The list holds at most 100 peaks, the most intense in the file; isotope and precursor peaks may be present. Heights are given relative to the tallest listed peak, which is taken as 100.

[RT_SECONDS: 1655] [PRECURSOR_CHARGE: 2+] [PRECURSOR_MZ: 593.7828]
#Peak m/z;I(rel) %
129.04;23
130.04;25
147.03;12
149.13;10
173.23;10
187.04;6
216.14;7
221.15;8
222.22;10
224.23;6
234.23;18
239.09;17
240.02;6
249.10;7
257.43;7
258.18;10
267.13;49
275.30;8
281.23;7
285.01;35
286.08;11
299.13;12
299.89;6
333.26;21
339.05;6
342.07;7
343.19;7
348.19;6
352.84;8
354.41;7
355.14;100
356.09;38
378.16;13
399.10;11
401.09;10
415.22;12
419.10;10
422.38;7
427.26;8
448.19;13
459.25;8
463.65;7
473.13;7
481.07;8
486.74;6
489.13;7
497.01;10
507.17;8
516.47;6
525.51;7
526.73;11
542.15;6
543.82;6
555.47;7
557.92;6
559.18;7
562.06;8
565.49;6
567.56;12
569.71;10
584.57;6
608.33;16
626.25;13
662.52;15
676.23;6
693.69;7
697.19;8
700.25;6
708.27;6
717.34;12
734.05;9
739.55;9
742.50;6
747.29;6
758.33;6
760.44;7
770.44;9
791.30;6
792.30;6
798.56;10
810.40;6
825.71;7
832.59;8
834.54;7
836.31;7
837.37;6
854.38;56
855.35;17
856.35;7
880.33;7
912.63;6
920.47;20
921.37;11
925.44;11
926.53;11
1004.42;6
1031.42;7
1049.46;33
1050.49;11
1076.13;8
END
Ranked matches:
1) HEEETLDVSK [99%]
Modifications: none
Precursor error: -0.3 ppm
Share of listed intensity explained: 35%
Backbone bonds with an ion: 8 of 9
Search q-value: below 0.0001
Order not shown by the fragments: none
Fragment assignments: 147.03 (y1), 234.23 (y2), 333.26 (y3), 448.19 (y4), 281.23 (y5^2), 662.52 (y6), 920.47 (y8), 1049.46 (y9), 267.13 (b2), 626.25 (b5), 854.38 (b7), 129.04 (y1-18), 216.14 (y2-18), 1031.42 (y9-18), 249.10 (b2-18), 378.16 (b3-18), 507.17 (b4-18), 608.33 (b5-18), 836.31 (b7-18), 239.09 (a2), 925.44 (a8), 855.35 (b7 13C), 921.37 (y8 13C), 1050.49 (y9 13C)

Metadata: Sample source (organism): Arabidopsis thaliana. The study asks how CLE45 peptide signalling through the receptor kinase BAM3 regulates its downstream effector MAKR5 in Arabidopsis vascular development. MAKR5-GFP was immunoprecipitated from wild-type or bam3-2 backgrounds after mock or CLE45 treatment in three experiments (roots, seedlings, VISUAL-assay cotyledons). Interactors and MAKR5 phosphorylation were analysed by LC-MS/MS. The sample: treatment: CLE45 peptide; material: roots; dose: 20 nM; time: 3 h treatment; extract: anti-GFP immunoprecipitate, gel lane 15-250 kDa. The digest was prepared with trypsin. Measurements were performed with Orbitrap Fusion as the instrument. Fragments were measured at unit resolution, so match them within 0.5 m/z.